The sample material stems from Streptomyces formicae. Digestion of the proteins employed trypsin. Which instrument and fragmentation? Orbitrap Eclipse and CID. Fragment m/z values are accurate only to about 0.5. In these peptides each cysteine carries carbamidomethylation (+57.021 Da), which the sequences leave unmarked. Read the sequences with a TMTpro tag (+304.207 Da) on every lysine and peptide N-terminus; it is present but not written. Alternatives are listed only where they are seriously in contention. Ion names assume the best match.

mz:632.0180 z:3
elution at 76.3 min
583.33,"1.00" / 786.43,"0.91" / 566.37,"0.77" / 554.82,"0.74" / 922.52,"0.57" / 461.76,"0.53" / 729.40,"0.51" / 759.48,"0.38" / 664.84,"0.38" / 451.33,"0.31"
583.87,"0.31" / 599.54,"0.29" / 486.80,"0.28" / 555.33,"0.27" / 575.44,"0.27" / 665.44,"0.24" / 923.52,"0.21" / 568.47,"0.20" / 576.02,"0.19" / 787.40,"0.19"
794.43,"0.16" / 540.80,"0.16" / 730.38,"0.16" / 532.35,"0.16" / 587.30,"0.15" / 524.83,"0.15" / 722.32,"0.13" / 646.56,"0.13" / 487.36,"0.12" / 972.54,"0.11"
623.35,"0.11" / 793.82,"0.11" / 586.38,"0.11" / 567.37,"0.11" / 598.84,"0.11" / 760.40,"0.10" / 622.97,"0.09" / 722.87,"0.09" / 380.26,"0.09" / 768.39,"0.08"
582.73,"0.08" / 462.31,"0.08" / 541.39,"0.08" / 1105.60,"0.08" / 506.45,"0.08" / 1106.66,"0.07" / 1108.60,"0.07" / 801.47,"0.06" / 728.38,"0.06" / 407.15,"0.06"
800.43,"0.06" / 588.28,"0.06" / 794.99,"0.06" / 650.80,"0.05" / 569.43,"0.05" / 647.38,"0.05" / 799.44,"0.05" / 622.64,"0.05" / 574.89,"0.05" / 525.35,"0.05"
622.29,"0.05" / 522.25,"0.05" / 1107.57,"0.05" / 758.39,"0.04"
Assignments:
y1 +K: 451.33
y2 +D: 566.37
y3 +Y: 729.40
y4 +G: 786.43
y5 +W: 972.54
y5++: 486.80
y6++ +Y: 568.47
b3 +GAV: 532.35
b5 +VQ: 759.48
b5++: 380.26
b6 +Y: 922.52
b6++: 461.76
b7 +W: 1108.60
b7++: 554.82
b8++ +G: 583.33
b9++ +Y: 664.84
b10++ +D: 722.32
y4-H2O: 768.39
y7-H2O++: 623.35
y2 isotope: 567.37
y3 isotope: 730.38
b5 isotope: 760.40
y4 isotope: 787.40
b6 isotope: 923.52
Top candidate: GAVVQYWGYDK 0.99
Modified residues: only the fixed ones
Formula: C77[13C]14H134N16[15N]4O23
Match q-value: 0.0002
From protein: beta-N-acetylhexosaminidase (KY5_2925c, A0A291Q8Z3)
Location: 384-394
Taxon: Streptomyces formicae
Residues whose order the peaks leave open: G1-V3, V4-Q5